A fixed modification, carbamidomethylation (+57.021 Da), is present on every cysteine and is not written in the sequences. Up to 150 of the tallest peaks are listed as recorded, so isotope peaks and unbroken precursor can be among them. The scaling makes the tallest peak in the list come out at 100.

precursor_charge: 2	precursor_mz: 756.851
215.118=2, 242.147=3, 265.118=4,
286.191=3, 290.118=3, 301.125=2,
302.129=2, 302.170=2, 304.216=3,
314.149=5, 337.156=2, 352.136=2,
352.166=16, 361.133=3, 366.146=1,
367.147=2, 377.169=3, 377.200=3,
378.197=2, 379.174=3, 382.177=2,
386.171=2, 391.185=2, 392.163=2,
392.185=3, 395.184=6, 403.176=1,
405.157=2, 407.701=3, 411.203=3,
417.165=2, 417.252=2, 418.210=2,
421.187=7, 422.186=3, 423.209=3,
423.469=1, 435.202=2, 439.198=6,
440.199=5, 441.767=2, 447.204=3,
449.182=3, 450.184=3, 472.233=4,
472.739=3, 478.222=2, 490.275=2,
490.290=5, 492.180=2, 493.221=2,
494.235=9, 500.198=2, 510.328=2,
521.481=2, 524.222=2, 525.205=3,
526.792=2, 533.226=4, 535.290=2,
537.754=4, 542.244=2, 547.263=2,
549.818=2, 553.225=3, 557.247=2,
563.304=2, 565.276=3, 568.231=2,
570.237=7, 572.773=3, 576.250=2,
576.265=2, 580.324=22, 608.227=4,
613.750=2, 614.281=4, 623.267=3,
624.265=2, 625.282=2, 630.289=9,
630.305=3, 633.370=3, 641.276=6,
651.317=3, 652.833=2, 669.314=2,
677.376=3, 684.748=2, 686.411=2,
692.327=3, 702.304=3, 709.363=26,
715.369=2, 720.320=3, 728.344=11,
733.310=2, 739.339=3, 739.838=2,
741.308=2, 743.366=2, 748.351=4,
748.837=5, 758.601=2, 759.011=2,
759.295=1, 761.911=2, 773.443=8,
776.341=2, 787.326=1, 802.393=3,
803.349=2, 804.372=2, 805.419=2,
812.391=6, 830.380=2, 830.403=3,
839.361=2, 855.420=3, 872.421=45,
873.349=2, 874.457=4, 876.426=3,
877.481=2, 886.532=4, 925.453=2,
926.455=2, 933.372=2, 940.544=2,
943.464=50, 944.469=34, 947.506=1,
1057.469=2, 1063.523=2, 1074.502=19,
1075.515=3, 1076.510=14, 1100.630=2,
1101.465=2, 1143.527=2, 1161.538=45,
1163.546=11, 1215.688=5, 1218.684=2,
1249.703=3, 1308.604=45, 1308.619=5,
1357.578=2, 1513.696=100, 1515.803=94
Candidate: GFFSMAYEYNKR [0.99]
Molecular formula: C70H97N17O19S; Bonds covered: 9 of 11; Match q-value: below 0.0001; From protein: TonB-dependent outer membrane receptor (CCNA_01155, A0A0H3C8S1); Location: 217-228; Organism: Caulobacter vibrioides; Measured neutral mass: 1511.687 Da; Residues whose order the peaks leave open: N10-R12
Assigned peaks: 286.191: y2-NH3, 290.118: int. SMA, 352.166: b3, 366.146: int. FSM, 382.177: int. FFS, 411.203: a4, 417.252: y3, 421.187: b4-H2O, 422.186: b4-H2O iso1, 439.198: b4, 472.233: y7++, 472.739: y7++ iso1, 537.754: y8++, 542.244: a5, 570.237: b5, 580.324: y4, 623.267: b6-H2O, 624.265: b6-H2O iso1, 641.276: b6, 692.327: y5-NH3, 709.363: y5, 728.344: y11++, 872.421: y6, 925.453: y7-H2O, 926.455: y7-H2O iso1, 933.372: b8, 943.464: y7, 944.469: y7 iso1, 1057.469: y8-NH3, 1074.502: y8, 1143.527: y9-H2O, 1161.538: y9, 1308.604: y10

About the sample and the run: This sample is of Caulobacter vibrioides NA1000 origin. Conditions of this sample: strain: NA1000; medium: PYE. The proteins had been digested by trypsin. Data acquired on timsTOF Pro.